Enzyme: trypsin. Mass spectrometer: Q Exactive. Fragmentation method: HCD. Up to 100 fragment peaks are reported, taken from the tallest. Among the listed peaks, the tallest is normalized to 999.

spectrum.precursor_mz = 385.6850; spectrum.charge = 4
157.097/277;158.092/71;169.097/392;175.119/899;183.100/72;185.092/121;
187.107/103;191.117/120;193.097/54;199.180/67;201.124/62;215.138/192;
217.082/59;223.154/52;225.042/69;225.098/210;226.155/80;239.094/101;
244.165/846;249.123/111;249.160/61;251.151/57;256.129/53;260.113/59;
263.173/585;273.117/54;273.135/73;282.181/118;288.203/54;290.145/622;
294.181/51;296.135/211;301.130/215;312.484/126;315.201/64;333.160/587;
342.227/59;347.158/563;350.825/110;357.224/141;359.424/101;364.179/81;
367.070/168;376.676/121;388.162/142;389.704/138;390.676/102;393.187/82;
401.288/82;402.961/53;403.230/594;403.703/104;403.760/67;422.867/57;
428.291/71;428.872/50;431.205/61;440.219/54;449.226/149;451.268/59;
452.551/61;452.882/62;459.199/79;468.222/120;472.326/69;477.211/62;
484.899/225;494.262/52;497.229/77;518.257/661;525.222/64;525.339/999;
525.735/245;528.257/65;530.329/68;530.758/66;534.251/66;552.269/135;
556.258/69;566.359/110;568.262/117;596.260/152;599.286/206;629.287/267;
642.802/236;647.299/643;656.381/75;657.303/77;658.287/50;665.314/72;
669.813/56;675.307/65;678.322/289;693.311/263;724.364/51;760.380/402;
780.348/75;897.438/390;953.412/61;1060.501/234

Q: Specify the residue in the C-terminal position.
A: Arginine, written R.

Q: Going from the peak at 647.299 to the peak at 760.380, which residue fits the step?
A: For a gap of 113.081, the match is leucine or isoleucine (L/I), with residue mass 113.084.

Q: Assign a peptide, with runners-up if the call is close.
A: SPASHYHIEDLDR (almost certain, 99%)

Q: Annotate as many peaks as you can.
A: 175.119 -> y1; 518.257 -> y4; 647.299 -> y5; 290.145 -> y2; 403.230 -> y3; 760.380 -> y6; 897.438 -> y7; 678.322 -> y11^2+; 157.097 -> a2; 629.287 -> y5-H2O; 693.311 -> int(PASHYH); 642.802 -> y10^2+; 1060.501 -> y8; 484.899 -> y12^3+; 296.135 -> int(ASH); 599.286 -> y9^2+; 449.226 -> y7^2+; 388.162 -> int(SHY); 185.092 -> b2; 390.676 -> b7^2+; 393.187 -> int(PASH); 459.199 -> int(ASHY); 780.348 -> b7; 158.092 -> y1-NH3; 530.758 -> y8^2+; 525.222 -> int(SHYH); 452.882 -> y11^3+ iso1; 452.551 -> y11^3+; 669.813 -> y11-NH3^2+; 273.117 -> y2-NH3; 440.219 -> y7-H2O^2+; 256.129 -> b3; 428.872 -> y10^3+

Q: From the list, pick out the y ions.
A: y1, y2, y3, y4, y5, y6, y7, y8, y9, y10, y11 and y12.

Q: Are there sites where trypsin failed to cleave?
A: No missed sites.

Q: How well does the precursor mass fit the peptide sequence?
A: The mass error is -0.3 ppm, as the calculated m/z is 385.6851.